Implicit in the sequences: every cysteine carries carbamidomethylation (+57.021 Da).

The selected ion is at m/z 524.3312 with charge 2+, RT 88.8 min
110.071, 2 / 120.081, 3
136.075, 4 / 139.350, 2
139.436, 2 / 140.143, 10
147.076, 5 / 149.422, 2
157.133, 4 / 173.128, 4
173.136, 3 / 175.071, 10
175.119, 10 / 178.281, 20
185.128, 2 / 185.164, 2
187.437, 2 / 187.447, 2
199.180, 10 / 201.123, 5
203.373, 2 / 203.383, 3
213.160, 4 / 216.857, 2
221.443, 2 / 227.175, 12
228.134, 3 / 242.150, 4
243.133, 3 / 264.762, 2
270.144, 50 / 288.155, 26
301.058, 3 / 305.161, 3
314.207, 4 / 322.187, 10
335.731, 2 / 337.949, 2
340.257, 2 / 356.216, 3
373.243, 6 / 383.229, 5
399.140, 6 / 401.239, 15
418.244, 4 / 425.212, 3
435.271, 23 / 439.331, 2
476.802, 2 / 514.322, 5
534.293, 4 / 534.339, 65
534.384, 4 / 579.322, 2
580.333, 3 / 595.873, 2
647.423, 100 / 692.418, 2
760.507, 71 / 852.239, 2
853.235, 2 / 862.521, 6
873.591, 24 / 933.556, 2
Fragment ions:
120.081,imm F
147.076,a2
173.128,SL-CO internal
175.071,b2
175.119,y1
185.164,LV-CO internal
199.180,LL-CO internal
201.123,SL internal
213.160,LV internal
227.175,LL internal
270.144,b3-H2O
288.155,b3
305.161,y2-NH3
314.207,SLL internal
322.187,y2
340.257,LLL internal
373.243,a4
383.229,b4-H2O
401.239,b4
418.244,y3-NH3
435.271,y3
439.331,LLLV internal
514.322,b5
534.339,y4
647.423,y5
760.507,y6
873.591,y7
Best candidate: SSLLLVLFR
How sure: 0.99
Modified residues: none; Calculated mass: 1046.6488 Da; Organism: Homo sapiens; Stretches of unproven order: none

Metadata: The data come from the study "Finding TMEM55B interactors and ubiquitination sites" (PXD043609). The sample is from Homo sapiens. The study asks how the lysosomal protein TMEM55B coordinates cellular responses to oxidative stress. GFP-tagged TMEM55B (wild type or the PPXY-motif mutant P66A) was immunoprecipitated from U2OS cells treated with or without sodium arsenite, and the interactors and ubiquitination sites of TMEM55B were identified by mass spectrometry. Recorded for this sample: strain: U2OS; material: cells; genotype: overexpression of TMEM55B-GFP; extract: GFP immunoprecipitation, gel bands. Protein cleavage by trypsin. Acquisition: HCD on Orbitrap Fusion Lumos.